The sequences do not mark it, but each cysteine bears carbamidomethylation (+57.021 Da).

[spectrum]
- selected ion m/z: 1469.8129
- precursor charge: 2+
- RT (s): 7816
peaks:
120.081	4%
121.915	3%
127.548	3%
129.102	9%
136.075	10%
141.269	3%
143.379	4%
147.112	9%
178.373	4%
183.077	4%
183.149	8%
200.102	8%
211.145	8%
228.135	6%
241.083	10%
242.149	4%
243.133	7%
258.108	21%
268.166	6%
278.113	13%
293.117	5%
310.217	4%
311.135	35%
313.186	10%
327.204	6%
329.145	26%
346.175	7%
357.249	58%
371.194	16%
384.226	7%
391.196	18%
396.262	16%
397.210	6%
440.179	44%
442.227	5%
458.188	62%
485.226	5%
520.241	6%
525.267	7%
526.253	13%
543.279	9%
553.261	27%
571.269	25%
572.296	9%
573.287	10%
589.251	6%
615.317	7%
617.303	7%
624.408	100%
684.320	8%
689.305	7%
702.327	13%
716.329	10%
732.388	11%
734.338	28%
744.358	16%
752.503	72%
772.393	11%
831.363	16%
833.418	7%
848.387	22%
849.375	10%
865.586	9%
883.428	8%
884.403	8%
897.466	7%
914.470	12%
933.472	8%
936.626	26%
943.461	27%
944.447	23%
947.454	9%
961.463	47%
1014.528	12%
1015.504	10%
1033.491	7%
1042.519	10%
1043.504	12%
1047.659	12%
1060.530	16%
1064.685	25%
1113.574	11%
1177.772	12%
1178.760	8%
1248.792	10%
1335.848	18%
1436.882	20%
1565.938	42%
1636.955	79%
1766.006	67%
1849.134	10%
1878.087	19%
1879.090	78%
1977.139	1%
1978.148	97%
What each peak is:
y1	147.112
y3	357.249
y6	624.408
y7	752.503
y8	865.586
y9	936.626
y10	1064.685
y11	1177.772
y12	1248.792
y13	1335.848
y14	1436.882
y15	1565.938
y16	1636.955
y17	1766.006
y18	1879.090
y19	1978.148
b3	329.145
b4	458.188
b5	571.269
b6	734.338
b7	848.387
b8	961.463
b9	1060.530
y1-H2O	129.102
y10-NH3	1047.659
b2-H2O	183.077
b3-H2O	311.135
b4-H2O	440.179
b5-H2O	553.261
b6-H2O	716.329
b7-NH3	831.363
b8-H2O	943.461
b8-NH3	944.447
b9-H2O	1042.519
b9-NH3	1043.504
a5	543.279
a8	933.472
IP-CO internal	183.149
AQ internal	200.102
IP internal	211.145
NI internal	228.135
IQ internal	242.149
EI internal	243.133
QE internal	258.108
PGI internal	268.166
YN internal	278.113
AIQ internal	313.186
NIV internal	327.204
QEI internal	371.194
AIQA internal	384.226
IYN internal	391.196
IKPG internal	396.262
AQEI internal	442.227
EIYN internal	520.241
immonium Y	136.075
Candidate sequences: {"EAQEIYNIVLEAETSAIQAIKPGIPLK": "very strong"}
Modified residues: none | Chemical formula: C133H220N32O42 | Monoisotopic mass: 2937.6063 Da | Share of listed intensity explained: 81% | Bond coverage: 21 of 26 | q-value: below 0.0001

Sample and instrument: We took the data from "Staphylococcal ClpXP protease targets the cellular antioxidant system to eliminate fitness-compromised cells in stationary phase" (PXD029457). Biological source: Staphylococcus aureus. Enzyme used for proteolysis: trypsin. The measurements were made on Orbitrap Fusion Lumos.